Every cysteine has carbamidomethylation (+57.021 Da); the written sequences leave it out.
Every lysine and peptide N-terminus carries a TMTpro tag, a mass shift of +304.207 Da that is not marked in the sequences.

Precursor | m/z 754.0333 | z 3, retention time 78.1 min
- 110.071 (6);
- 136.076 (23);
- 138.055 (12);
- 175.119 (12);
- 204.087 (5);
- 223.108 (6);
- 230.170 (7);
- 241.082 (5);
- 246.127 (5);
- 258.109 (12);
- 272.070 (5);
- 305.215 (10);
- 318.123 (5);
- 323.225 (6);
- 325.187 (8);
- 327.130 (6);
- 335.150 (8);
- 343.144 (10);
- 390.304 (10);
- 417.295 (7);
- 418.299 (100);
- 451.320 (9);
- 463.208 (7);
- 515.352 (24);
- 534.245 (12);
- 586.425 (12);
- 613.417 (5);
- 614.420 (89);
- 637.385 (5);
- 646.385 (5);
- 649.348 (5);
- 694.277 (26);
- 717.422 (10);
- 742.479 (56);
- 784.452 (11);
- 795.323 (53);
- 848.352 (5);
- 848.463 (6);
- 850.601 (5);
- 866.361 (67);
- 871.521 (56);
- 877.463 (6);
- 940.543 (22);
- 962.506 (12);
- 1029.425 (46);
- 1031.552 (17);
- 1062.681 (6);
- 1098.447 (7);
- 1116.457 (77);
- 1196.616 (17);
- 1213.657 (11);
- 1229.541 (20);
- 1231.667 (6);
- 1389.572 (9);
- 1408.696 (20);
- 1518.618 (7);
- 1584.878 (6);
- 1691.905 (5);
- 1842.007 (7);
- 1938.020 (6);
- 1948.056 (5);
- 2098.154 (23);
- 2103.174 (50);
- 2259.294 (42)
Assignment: LPVQECLSYATCAQCR (0.99)
PTMs: only the fixed ones
Calculated monoisotopic mass: 2259.0771 Da
Precursor error: +0.4 ppm
Matched intensity: 68%
Cleavages seen: 15 of 15
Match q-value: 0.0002
Stretches of unproven order: none
Annotated peaks: {"175.12": "y1", "335.15": "y2", "463.21": "y3", "534.25": "y4", "694.28": "y5", "795.32": "y6", "866.36": "y7", "1029.43": "y8", "1116.46": "y9", "1229.54": "y10", "1389.57": "y11", "1518.62": "y12", "418.30": "b1", "515.35": "b2", "614.42": "b3", "742.48": "b4", "871.52": "b5", "1031.55": "b6", "1231.67": "b8", "318.12": "y2-NH3", "848.35": "y7-H2O", "1098.45": "y9-H2O", "1213.66": "b8-H2O", "390.30": "a1", "586.43": "a3", "258.11": "internal QE", "325.19": "internal PVQ", "136.08": "Imm-Y", "305.22": "cleaved tag"}

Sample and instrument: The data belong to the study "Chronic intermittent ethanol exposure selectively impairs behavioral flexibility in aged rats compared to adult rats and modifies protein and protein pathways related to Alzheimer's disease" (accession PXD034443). Sample: Rattus norvegicus. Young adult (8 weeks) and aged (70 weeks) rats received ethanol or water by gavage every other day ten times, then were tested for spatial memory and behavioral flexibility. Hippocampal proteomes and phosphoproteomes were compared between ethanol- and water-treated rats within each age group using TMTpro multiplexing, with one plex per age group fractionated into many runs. Experimental condition: material: hippocampus; time: young adult (8 weeks old at start); tmt mix: ethanol gavage and water gavage rats; fraction: 6. Enzyme: trypsin. Instrument of acquisition: Q Exactive HF.